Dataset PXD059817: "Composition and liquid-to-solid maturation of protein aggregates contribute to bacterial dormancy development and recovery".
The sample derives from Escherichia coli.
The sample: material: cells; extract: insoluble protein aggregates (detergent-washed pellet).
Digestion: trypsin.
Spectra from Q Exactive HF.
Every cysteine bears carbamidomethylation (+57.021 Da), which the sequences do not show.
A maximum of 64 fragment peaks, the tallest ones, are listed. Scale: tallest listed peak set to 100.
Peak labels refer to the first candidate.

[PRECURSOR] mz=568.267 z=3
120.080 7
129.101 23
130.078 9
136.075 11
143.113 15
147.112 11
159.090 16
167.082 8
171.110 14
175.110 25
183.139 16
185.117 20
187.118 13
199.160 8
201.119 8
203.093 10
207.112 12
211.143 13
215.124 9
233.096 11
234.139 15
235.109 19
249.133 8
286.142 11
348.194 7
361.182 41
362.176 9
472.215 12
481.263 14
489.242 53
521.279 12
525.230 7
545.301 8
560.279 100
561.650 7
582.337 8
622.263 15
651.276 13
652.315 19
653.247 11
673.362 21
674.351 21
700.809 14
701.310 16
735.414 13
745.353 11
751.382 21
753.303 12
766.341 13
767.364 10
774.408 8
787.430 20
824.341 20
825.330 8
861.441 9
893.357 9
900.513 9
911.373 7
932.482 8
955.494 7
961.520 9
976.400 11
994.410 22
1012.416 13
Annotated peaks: y(3) +GER 361.18 | y(4) +Q 489.24 | y(5) +A 560.28 | y(6) +L 673.36 | y(7) +T 774.41 | y(8) +S 861.44 | y(9) +A 932.48 | y(4)-NH3 472.22 | b(5)-H2O 622.26 | b(6)-H2O 753.30 | b(7)-H2O 824.34 | b(8)-H2O 911.37 | b(9)-H2O 1012.42 | a(2) 233.10
Candidate peptides:
1. EMLEHMASTLAQGER (prob. 0.99)
Mods: none | Elemental formula: C69H115N21O25S2 | Explained intensity: 34% | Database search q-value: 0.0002 | Taxon: Escherichia coli | Order not shown by the fragments: E1-M6, G13-R15